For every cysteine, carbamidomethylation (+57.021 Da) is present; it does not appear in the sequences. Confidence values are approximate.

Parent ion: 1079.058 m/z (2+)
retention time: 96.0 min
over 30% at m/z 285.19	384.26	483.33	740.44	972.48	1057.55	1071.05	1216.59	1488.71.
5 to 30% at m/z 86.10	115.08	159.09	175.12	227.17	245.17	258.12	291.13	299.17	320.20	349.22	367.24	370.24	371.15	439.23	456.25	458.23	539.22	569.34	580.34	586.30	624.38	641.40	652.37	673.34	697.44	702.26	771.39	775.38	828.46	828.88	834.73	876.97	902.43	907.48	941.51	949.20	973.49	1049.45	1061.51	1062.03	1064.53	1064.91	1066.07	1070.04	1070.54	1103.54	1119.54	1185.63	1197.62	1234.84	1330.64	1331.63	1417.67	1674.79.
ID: (+43.01)-IKVVWASNPFPTTSFTYR, moderate or IK(+43.01)VVWASNPFPTTSFTYR, very weak
Positional isomers that this scan does not fully resolve.
Precursor neutral mass: 2156.101 Da
Identified fragments (best match):
* 86.10 = L/I immonium
* 159.09 = W immonium
* 175.12 = y1
* 258.12 = int WA
* 285.19 = b2
* 367.24 = b3-NH3
* 384.26 = b3
* 439.23 = y3
* 483.33 = b4
* 586.30 = y4
* 652.37 = b5-NH3
* 673.34 = y5
* 740.44 = b6
* 828.88 = y14-H2O^2+
* 941.51 = b8
* 972.48 = y8
* 1070.04 = p-H2O^2+
* 1070.54 = p-NH3^2+
* 1119.54 = y9
* 1185.63 = b10
* 1216.59 = y10
* 1330.64 = y11
* 1331.63 = y11 iso1
* 1417.67 = y12
* 1488.71 = y13
* 1674.79 = y14

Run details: The biological source of the sample is Haloferax mediterranei ATCC 33500. Recorded for this sample: strain: R-4 (ATCC 33500); material: membrane fraction (detergent micelles); genotype: wild type; treatment: anaerobic with 50 mM nitrate (denitrifying); time: 6 days anaerobic incubation; medium: 20% salt water with 0.5% yeast extract; extract: Triton X-100 solubilised membrane proteins; method: reversed-phase peptide LC, positive ESI QTOF, Auto MS/MS. The enzyme used for digestion was trypsin. Ion dissociation was performed by CID.